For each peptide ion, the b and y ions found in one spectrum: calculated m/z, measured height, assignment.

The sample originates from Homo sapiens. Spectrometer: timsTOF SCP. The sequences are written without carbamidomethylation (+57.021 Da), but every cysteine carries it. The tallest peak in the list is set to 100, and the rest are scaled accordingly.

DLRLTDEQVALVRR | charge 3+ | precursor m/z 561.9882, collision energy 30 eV
272.190 : 100 <y4(2+)>
357.243 : 62 <y6(2+)>
385.219 : 33 <b3>
421.272 : 53 <y7(2+)>
422.214 : 53 <b7(2+)>
430.288 : 51 <y3>
485.793 : 73 <y8(2+)>
486.243 : 60 <b8(2+)>
498.303 : 41 <b4>
535.777 : 66 <b9(2+)>
543.307 : 15 <y9(2+)>
593.831 : 46 <y10(2+)>
614.410 : 26 <y5>
650.373 : 55 <y11(2+)>
713.478 : 41 <y6>
714.378 : 94 <b6>
755.423 : 79 <b13(2+)>
843.421 : 46 <b7>
971.479 : 18 <b8>
1070.548 : 46 <b9>

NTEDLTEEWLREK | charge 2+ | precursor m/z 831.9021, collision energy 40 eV
345.140 : 66 <b3>
432.257 : 100 <y3>
460.167 : 79 <b4>
545.341 : 94 <y4>
573.251 : 88 <b5>
674.299 : 56 <b6>
731.420 : 45 <y5>
803.342 : 61 <b7>
860.462 : 39 <y6>
989.505 : 71 <y7>
1090.553 : 49 <y8>
1447.706 : 75 <y11>

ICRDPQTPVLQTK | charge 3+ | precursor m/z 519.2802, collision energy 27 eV
343.216 : 100 <y6(2+)>
376.219 : 53 <y3>
385.684 : 96 <b6(2+)>
436.208 : 56 <b7(2+)>
489.303 : 38 <y4>
506.295 : 80 <y9(2+)>
534.269 : 85 <b9(2+)>
545.250 : 44 <b4>
588.372 : 68 <y5>
590.811 : 99 <b10(2+)>
641.859 : 61 <y11(2+)>
642.303 : 60 <b5>
685.424 : 92 <y6>
721.875 : 78 <y12(2+)>
770.361 : 57 <b6>
786.472 : 18 <y7>
871.409 : 79 <b7>

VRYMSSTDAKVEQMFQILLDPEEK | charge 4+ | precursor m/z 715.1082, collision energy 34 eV
309.142 : 8 <y5(2+)>
422.227 : 74 <y7(2+)>
502.251 : 77 <y4>
550.281 : 65 <b4>
617.278 : 98 <y5>
684.335 : 100 <b12(2+)>
724.345 : 71 <b6>
730.362 : 89 <y6>
813.884 : 96 <b14(2+)>
843.446 : 53 <y7>
887.419 : 46 <b15(2+)>
951.448 : 72 <b16(2+)>
956.530 : 37 <y8>
1007.990 : 65 <b17(2+)>
1011.456 : 92 <b9>
1067.540 : 68 <y18(2+)>
1084.589 : 70 <y9>

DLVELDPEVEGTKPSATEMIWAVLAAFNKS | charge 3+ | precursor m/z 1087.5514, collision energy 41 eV
328.187 : 81 <b3>
348.188 : 38 <y3>
457.229 : 72 <b4>
495.256 : 56 <y4>
566.293 : 69 <y5>
570.313 : 93 <b5>
637.330 : 52 <y6>
685.340 : 44 <b6>
750.414 : 28 <y7>
920.520 : 38 <y9>
955.965 : 35 <b18(2+)>
982.519 : 100 <y18(2+)>
1021.485 : 41 <b19(2+)>
1171.067 : 50 <b21(2+)>
1297.616 : 76 <b12>

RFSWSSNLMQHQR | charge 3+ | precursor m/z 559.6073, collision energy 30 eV
303.178 : 50 <y2>
304.177 : 22 <b2>
332.664 : 52 <b5(2+)>
350.171 : 51 <y5(2+)>
391.209 : 18 <b3>
406.713 : 42 <y6(2+)>
440.236 : 59 <y3>
489.743 : 70 <b8(2+)>
507.251 : 6 <y8(2+)>
568.295 : 31 <y4>
577.288 : 22 <b4>
664.320 : 27 <b5>
687.822 : 45 <b11(2+)>
699.336 : 84 <y5>
751.352 : 26 <b6>
751.852 : 42 <b12(2+)>
812.420 : 42 <y6>
865.395 : 100 <b7>
926.463 : 11 <y7>
978.479 : 30 <b8>
1013.495 : 19 <y8>
1109.520 : 49 <b9>
1374.637 : 22 <b11>

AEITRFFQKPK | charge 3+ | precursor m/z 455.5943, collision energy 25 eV
244.166 : 37 <y2>
475.782 : 42 <y7(2+)>
500.319 : 100 <y4>
526.306 : 57 <y8(2+)>
582.848 : 71 <y9(2+)>
647.369 : 27 <y10(2+)>
647.388 : 40 <y5>

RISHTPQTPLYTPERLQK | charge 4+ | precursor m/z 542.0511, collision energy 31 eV
247.645 : 11 <b4(2+)>
357.224 : 49 <b3>
385.730 : 90 <y6(2+)>
436.253 : 100 <y7(2+)>
461.249 : 97 <b8(2+)>
494.283 : 47 <b4>
509.775 : 36 <b9(2+)>
566.317 : 93 <b10(2+)>
595.331 : 45 <b5>
673.377 : 55 <y11(2+)>
770.452 : 48 <y6>
836.457 : 56 <y14(2+)>
871.500 : 14 <y7>

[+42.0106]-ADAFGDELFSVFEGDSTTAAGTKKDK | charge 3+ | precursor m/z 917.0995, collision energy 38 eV
300.119 : 100 <b3>
447.187 : 66 <b4>
504.209 : 12 <b5>
554.304 : 82 <y11(2+)>
619.236 : 17 <b6>
640.328 : 61 <y13(2+)>
704.849 : 15 <y14(2+)>
871.434 : 58 <y17(2+)>
944.968 : 54 <y18(2+)>
1001.510 : 73 <y19(2+)>
1066.031 : 55 <y20(2+)>
1123.545 : 73 <y21(2+)>
1152.056 : 64 <y22(2+)>
1225.590 : 64 <y23(2+)>
1302.093 : 60 <b25(2+)>